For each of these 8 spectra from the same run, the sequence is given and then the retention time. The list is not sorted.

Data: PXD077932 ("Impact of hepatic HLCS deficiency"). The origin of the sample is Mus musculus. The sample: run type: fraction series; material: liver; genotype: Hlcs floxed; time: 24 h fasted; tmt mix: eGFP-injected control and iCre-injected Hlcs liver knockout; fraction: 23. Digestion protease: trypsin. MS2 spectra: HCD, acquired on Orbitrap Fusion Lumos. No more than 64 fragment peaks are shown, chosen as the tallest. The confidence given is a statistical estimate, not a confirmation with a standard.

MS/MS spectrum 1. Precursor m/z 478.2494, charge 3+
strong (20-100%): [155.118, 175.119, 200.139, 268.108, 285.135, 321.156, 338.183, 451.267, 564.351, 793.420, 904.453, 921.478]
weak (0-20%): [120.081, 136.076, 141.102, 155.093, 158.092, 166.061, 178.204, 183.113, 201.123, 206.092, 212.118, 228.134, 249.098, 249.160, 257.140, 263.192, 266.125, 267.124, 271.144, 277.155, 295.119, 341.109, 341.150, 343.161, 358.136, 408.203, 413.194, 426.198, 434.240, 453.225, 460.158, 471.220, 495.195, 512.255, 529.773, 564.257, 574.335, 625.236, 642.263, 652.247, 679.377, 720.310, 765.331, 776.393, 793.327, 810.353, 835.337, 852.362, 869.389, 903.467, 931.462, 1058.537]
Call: NIFHQNDIIYR
Confidence: secure, 99%
Ions assigned: 120.081 (F immonium); 136.076 (Y immonium); 158.092 (y_1-NH3); 175.119 (y_1); 200.139 (a_2); 228.134 (b_2); 249.160 (internal IY-CO); 257.140 (internal FH-CO); 266.125 (internal HQ); 277.155 (internal IY); 285.135 (internal FH); 321.156 (y_2-NH3); 338.183 (y_2); 343.161 (internal NDI); 358.136 (internal QND); 413.194 (internal FHQ); 434.240 (y_3-NH3); 451.267 (y_3); 471.220 (internal QNDI); 495.195 (internal HQND); 529.773 (y_8^2+); 564.351 (y_4); 679.377 (y_5); 776.393 (y_6-NH3); 793.420 (y_6); 852.362 (b_7-NH3); 869.389 (b_7); 903.467 (y_7-H2O); 904.453 (y_7-NH3); 921.478 (y_7); 1058.537 (y_8)
tR = 48.0 min

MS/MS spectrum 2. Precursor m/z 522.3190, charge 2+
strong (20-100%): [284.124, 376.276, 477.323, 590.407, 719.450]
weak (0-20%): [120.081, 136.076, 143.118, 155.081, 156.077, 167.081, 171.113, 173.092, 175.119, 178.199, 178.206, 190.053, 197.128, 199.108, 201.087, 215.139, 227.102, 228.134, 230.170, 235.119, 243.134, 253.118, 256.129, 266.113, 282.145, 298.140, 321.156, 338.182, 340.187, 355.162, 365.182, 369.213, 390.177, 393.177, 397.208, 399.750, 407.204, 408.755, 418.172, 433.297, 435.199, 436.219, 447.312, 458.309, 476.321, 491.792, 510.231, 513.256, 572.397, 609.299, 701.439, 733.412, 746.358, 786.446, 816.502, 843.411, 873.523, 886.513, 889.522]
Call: AVGPEITK[TMT6plex]
Confidence: secure, 99%
Ions assigned: 143.118 (a_2); 155.081 (internal GP); 171.113 (b_2); 197.128 (internal IT-H2O); 199.108 (internal PE-CO); 215.139 (internal IT); 227.102 (internal PE); 228.134 (b_3); 230.170 (cleaved tag); 243.134 (internal EI); 266.113 (internal GPE-H2O); 284.124 (internal GPE); 340.187 (internal PEI); 376.276 (y_1); 397.208 (internal GPEI); 399.750 (y_5-H2O^2+); 408.755 (y_5^2+); 436.219 (b_5-H2O); 477.323 (y_2); 572.397 (y_3-H2O); 590.407 (y_3); 701.439 (y_4-H2O); 719.450 (y_4); 816.502 (y_5); 873.523 (y_6)
tR = 34.6 min

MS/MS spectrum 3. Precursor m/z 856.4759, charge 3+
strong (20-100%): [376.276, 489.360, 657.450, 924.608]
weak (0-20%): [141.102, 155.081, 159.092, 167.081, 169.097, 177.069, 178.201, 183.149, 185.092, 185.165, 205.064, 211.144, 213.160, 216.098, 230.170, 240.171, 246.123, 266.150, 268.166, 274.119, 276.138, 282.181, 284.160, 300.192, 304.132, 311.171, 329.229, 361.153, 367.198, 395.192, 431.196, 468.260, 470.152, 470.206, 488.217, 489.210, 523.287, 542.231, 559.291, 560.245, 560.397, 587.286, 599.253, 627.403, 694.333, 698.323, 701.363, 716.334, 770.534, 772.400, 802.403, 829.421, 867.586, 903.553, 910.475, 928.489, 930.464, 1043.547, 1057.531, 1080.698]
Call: IVSWSQAGVEPSVM[Oxidation]GVGPIPAIK[TMT6plex]
Confidence: secure, 98%
Ions assigned: 141.102 (internal PA-CO); 155.081 (internal GP); 159.092 (W immonium); 167.081 (internal PS-H2O); 169.097 (internal PA); 177.069 (internal M[Oxidation]G-CO); 183.149 (internal PI-CO); 185.092 (internal PS); 185.165 (a_2); 205.064 (internal M[Oxidation]G); 211.144 (internal PI); 213.160 (b_2); 216.098 (internal SQ); 230.170 (cleaved tag); 246.123 (internal SW-CO); 266.150 (internal PSV-H2O); 268.166 (internal GPI); 274.119 (internal SW); 282.181 (b_3-H2O); 284.160 (internal PSV); 300.192 (b_3); 304.132 (internal VM[Oxidation]G); 311.171 (internal GVGP); 329.229 (y_4^2+); 361.153 (internal SWS); 376.276 (y_1); 431.196 (internal PSVM[Oxidation]); 468.260 (b_4-H2O); 488.217 (internal PSVM[Oxidation]G); 489.210 (internal SWSQ); 489.360 (y_2); 560.397 (y_3); 587.286 (internal PSVM[Oxidation]GV); 657.450 (y_4); 701.363 (b_6); 770.534 (y_5); 772.400 (b_7); 829.421 (b_8); 867.586 (y_6); 910.475 (b_9-H2O); 924.608 (y_7); 928.489 (b_9); 1057.531 (b_10); 1080.698 (y_9)
tR = 66.3 min

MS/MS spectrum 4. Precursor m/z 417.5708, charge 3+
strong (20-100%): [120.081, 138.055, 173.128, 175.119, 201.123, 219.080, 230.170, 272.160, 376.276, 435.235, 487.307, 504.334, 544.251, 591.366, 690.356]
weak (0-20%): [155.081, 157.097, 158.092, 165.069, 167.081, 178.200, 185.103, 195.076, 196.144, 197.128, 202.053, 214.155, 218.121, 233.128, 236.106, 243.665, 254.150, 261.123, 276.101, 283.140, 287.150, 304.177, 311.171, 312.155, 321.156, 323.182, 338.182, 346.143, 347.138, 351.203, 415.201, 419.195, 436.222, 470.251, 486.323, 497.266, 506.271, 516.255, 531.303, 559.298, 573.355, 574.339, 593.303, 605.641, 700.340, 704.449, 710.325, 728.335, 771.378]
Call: TVAM[Oxidation]QISQK[TMT6plex]
Confidence: secure, 99%
Ions assigned: 173.128 (a_2); 201.123 (b_2); 219.080 (internal AM[Oxidation]); 230.170 (cleaved tag); 254.150 (b_3-H2O); 272.160 (b_3); 276.101 (internal M[Oxidation]Q); 347.138 (internal AM[Oxidation]Q); 376.276 (y_1); 419.195 (b_4); 486.323 (y_2-H2O); 487.307 (y_2-NH3); 504.334 (y_2); 573.355 (y_3-H2O); 574.339 (y_3-NH3); 591.366 (y_3); 704.449 (y_4)
tR = 29.2 min

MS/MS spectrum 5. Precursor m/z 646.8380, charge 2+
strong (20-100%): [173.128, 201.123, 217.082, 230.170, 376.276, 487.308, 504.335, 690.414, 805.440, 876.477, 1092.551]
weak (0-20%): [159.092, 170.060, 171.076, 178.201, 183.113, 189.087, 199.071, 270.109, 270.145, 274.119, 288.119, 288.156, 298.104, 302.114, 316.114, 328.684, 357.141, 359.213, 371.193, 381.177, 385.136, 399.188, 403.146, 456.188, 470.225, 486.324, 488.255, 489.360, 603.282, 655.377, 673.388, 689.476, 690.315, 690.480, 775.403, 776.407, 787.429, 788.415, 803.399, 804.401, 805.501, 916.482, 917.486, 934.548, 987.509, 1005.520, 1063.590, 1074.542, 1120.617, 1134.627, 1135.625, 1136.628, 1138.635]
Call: SLSEADWQK[TMT6plex]
Confidence: secure, 99%
Ions assigned: 159.092 (W immonium); 173.128 (a_2); 183.113 (b_2-H2O); 189.087 (internal SE-CO); 199.071 (internal SE-H2O); 201.123 (b_2); 217.082 (internal SE); 230.170 (cleaved tag); 270.109 (internal SEA-H2O); 270.145 (b_3-H2O); 274.119 (internal DW-CO); 288.119 (internal SEA); 288.156 (b_3); 298.104 (internal EAD-H2O); 302.114 (internal DW); 316.114 (internal EAD); 376.276 (y_1); 399.188 (b_4-H2O); 403.146 (internal SEAD); 470.225 (b_5-H2O); 486.324 (y_2-H2O); 487.308 (y_2-NH3); 504.335 (y_2); 673.388 (y_3-NH3); 690.414 (y_3); 787.429 (y_4-H2O); 788.415 (y_4-NH3); 805.440 (y_4); 876.477 (y_5); 987.509 (y_6-H2O); 1005.520 (y_6); 1074.542 (y_7-H2O); 1092.551 (y_7)
tR = 44.9 min

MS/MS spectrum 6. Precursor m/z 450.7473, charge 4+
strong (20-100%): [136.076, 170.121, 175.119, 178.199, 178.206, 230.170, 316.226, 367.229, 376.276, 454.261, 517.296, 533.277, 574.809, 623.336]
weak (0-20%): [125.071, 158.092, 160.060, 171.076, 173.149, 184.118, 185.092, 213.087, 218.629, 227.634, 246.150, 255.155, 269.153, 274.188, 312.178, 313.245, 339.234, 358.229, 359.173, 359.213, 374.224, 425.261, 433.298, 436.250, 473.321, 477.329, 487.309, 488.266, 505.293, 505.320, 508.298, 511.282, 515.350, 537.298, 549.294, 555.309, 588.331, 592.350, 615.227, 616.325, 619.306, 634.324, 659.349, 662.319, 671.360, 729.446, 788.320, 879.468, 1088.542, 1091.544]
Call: [TMT6plex]-HSTPDSAEDVRK[TMT6plex]
Confidence: secure, 99%
Ions assigned: 184.118 (b_1^2+); 185.092 (internal PD-CO); 213.087 (internal PD); 218.629 (b_2-H2O^2+); 227.634 (b_2^2+); 230.170 (cleaved tag); 269.153 (b_3-H2O^2+); 316.226 (y_3^2+); 339.234 (a_1); 367.229 (b_1); 376.276 (y_1); 436.250 (b_2-H2O); 454.261 (b_2); 515.350 (y_2-NH3); 517.296 (y_7^2+); 537.298 (b_3-H2O); 555.309 (b_3); 574.809 (y_8^2+); 615.227 (internal PDSAED); 623.336 (y_9^2+); 729.446 (y_4-NH3)
tR = 23.0 min

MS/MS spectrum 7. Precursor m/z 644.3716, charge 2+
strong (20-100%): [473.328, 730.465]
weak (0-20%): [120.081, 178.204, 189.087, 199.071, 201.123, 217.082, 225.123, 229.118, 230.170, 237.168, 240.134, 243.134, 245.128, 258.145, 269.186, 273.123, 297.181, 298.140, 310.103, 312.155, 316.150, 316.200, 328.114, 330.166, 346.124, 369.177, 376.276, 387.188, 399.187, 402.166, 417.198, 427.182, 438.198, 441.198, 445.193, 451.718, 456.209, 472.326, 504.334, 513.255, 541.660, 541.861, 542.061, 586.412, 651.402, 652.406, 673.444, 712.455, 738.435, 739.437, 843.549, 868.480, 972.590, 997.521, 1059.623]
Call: VESELGSLPK[TMT6plex]
Confidence: secure, 99%
Ions assigned: 189.087 (internal ES-CO); 199.071 (internal ES-H2O); 201.123 (a_2); 217.082 (internal ES); 225.123 (internal EL-H2O); 229.118 (b_2); 230.170 (cleaved tag); 240.134 (internal LGS-H2O); 243.134 (internal EL); 258.145 (internal LGS); 298.140 (b_3-H2O); 312.155 (internal SEL-H2O); 316.150 (b_3); 328.114 (internal ESE-H2O); 330.166 (internal SEL); 346.124 (internal ESE); 376.276 (y_1); 387.188 (internal SELG); 417.198 (a_4); 427.182 (b_4-H2O); 445.193 (b_4); 473.328 (y_2); 586.412 (y_3); 673.444 (y_4); 712.455 (y_5-H2O); 730.465 (y_5); 843.549 (y_6); 972.590 (y_7); 1059.623 (y_8)
tR = 47.2 min

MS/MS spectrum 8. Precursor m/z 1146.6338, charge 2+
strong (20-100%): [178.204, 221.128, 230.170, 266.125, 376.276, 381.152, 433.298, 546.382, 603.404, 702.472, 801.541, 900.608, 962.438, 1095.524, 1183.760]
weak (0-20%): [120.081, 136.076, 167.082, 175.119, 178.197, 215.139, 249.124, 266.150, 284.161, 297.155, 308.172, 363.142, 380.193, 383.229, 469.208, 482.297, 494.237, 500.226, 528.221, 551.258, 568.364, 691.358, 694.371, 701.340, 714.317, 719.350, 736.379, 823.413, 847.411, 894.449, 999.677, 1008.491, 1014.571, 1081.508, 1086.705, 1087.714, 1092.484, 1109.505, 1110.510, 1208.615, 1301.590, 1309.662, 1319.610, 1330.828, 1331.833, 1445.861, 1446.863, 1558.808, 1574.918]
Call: TFYGLHQDFPSVVVVGLGK[TMT6plex]
Confidence: secure, 99%
Ions assigned: 120.081 (F immonium); 136.076 (Y immonium); 221.128 (a_2); 230.170 (cleaved tag); 249.124 (b_2); 266.125 (internal HQ); 266.150 (internal PSV-H2O); 284.161 (internal PSV); 308.172 (internal GLH); 376.276 (y_1); 381.152 (internal HQD); 383.229 (internal PSVV); 433.298 (y_2); 469.208 (b_4); 482.297 (internal PSVVV); 494.237 (internal LHQD); 528.221 (internal HQDF); 546.382 (y_3); 603.404 (y_4); 691.358 (a_6); 701.340 (b_6-H2O); 702.472 (y_5); 719.350 (b_6); 801.541 (y_6); 847.411 (b_7); 900.608 (y_7); 962.438 (b_8); 999.677 (y_8); 1081.508 (a_9); 1086.705 (y_9); 1087.714 (y_9 isotope); 1092.484 (b_9-NH3); 1109.505 (b_9); 1183.760 (y_10); 1330.828 (y_11); 1331.833 (y_11 isotope); 1445.861 (y_12)
tR = 68.5 min